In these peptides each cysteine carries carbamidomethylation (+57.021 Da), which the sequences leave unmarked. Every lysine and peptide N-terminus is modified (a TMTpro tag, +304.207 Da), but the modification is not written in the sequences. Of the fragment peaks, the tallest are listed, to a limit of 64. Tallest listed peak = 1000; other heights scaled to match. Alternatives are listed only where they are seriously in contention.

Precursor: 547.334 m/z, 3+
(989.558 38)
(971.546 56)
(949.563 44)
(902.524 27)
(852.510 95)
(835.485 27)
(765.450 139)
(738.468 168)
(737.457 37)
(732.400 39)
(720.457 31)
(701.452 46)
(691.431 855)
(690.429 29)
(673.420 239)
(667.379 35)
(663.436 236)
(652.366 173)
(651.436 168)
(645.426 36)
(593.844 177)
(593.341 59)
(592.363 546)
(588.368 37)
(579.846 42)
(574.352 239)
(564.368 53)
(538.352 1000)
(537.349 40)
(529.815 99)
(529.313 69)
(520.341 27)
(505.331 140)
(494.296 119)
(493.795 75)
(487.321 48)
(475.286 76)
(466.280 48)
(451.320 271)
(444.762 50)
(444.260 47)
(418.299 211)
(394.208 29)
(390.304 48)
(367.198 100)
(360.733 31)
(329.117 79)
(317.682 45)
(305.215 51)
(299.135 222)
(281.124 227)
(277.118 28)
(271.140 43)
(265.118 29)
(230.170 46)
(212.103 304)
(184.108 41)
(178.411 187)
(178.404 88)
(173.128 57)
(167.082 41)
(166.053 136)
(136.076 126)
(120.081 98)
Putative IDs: {"ISSVPNSLSK": "almost certain"}
Mods: only the fixed ones
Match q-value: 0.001
Species: Homo sapiens
Neutral mass: 1638.980 Da
Peak identities:
(989.558 38) "b7"
(971.546 56) "b7-H2O"
(949.563 44) "y6"
(902.524 27) "b6"
(852.510 95) "y5"
(835.485 27) "y5-NH3"
(765.450 139) "unassigned"
(738.468 168) "y4"
(737.457 37) "unassigned"
(732.400 39) "unassigned"
(720.457 31) "y4-H2O"
(701.452 46) "unassigned"
(691.431 855) "b4"
(690.429 29) "unassigned"
(673.420 239) "b4-H2O"
(667.379 35) "unassigned"
(663.436 236) "a4"
(652.366 173) "unassigned"
(651.436 168) "y3"
(645.426 36) "unassigned"
(593.844 177) "unassigned"
(593.341 59) "unassigned"
(592.363 546) "b3"
(588.368 37) "unassigned"
(579.846 42) "unassigned"
(574.352 239) "b3-H2O"
(564.368 53) "a3"
(538.352 1000) "y2"
(537.349 40) "unassigned"
(529.815 99) "unassigned"
(529.313 69) "unassigned"
(520.341 27) "y2-H2O"
(505.331 140) "b2"
(494.296 119) "unassigned"
(493.795 75) "unassigned"
(487.321 48) "b2-H2O"
(475.286 76) "y6^2"
(466.280 48) "y6-H2O^2"
(451.320 271) "y1"
(444.762 50) "unassigned"
(444.260 47) "unassigned"
(418.299 211) "b1"
(394.208 29) "unassigned"
(390.304 48) "a1"
(367.198 100) "unassigned"
(360.733 31) "y4-H2O^2"
(329.117 79) "unassigned"
(317.682 45) "unassigned"
(305.215 51) "tag ion"
(299.135 222) "PNS internal"
(281.124 227) "PNS-H2O internal"
(277.118 28) "unassigned"
(271.140 43) "unassigned"
(265.118 29) "unassigned"
(230.170 46) "unassigned"
(212.103 304) "PN internal"
(184.108 41) "PN-CO internal"
(178.411 187) "unassigned"
(178.404 88) "unassigned"
(173.128 57) "unassigned"
(167.082 41) "unassigned"
(166.053 136) "unassigned"
(136.076 126) "unassigned"
(120.081 98) "unassigned"

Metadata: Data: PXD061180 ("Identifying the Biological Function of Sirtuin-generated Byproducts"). Organism(s): Homo sapiens. The proteins had been digested by trypsin. MS2 spectra: HCD, acquired on Orbitrap Fusion Lumos.